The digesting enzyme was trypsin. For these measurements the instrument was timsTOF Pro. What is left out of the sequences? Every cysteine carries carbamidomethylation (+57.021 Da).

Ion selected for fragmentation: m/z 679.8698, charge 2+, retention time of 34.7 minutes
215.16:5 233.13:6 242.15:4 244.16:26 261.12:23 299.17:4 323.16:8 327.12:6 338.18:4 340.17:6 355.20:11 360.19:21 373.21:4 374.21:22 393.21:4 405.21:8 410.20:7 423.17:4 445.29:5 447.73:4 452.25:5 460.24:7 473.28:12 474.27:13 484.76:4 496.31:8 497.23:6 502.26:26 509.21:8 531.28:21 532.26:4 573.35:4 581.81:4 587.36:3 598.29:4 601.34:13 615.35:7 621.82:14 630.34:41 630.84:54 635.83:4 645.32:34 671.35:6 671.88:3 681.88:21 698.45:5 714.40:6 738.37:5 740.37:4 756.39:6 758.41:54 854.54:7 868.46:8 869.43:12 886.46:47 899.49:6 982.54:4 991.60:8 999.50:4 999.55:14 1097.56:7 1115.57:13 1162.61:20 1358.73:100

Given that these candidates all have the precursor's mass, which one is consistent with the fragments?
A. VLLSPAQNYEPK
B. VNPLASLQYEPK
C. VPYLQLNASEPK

C, namely VPYLQLNASEPK. Matched b and y ions per candidate: 4 for A, 4 for B and 18 for C.

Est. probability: 99%
Interpreted peaks:
  244.16 y2
  373.21 y3
  460.24 y4
  531.28 y5
  645.32 y6
  323.16 y6++
  758.41 y7
  886.46 y8
  999.55 y9
  1162.61 y10
  581.81 y10++
  630.34 y11++
  360.19 b3
  473.28 b4
  601.34 b5
  714.40 b6
  899.49 b8
  1115.57 b10
  355.20 y3-H2O
  868.46 y8-H2O
  869.43 y8-NH3
  982.54 y9-NH3
  621.82 y11-NH3++
  1097.56 b10-H2O
  671.35 precursor-NH3++
  1358.73 precursor
  242.15 LQ internal
  261.12 PY internal
  299.17 LNA internal
  374.21 PYL internal
  502.26 PYLQ internal
  615.35 PYLQL internal
  630.84 y11++ M+1